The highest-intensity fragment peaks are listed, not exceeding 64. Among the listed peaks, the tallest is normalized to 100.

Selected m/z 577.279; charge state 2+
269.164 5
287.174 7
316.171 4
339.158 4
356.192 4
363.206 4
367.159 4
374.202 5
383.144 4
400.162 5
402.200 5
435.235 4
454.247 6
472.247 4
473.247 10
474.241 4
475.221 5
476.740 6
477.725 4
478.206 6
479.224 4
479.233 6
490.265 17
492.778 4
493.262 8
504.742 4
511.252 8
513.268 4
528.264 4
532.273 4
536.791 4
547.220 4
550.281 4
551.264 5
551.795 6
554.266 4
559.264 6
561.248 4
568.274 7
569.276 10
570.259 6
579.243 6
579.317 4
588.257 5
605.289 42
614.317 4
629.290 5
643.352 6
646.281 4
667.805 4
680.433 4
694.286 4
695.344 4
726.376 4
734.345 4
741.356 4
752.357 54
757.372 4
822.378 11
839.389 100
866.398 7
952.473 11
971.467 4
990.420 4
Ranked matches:
1. GGSLSFDQTNK | 99%
PTMs: none | Chemical formula: C48H76N14O19 | Monoisotopic mass: 1152.5411 Da | Backbone bonds with an ion: 5 of 10
Assigned peaks:
374.20	a(5)+
402.20	b(5)+
472.25	y(4)-H2O+
476.74	y(8)++
490.27	y(4)+
511.25	y(9)-H2O++
568.27	parent-H2O++
588.26	y(5)-NH3+
605.29	y(5)+
646.28	b(7)-H2O+
734.35	y(6)-H2O+
752.36	y(6)+
839.39	y(7)+
952.47	y(8)+
990.42	b(10)-NH3+

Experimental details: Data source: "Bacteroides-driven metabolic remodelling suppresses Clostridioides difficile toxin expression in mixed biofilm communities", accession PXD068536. Sample: Phocaeicola dorei CL02T00C15. Recorded for this sample: strain: CL02T00C15; medium: SAB+ broth. Digestion enzyme: trypsin. The instrument was timsTOF Pro.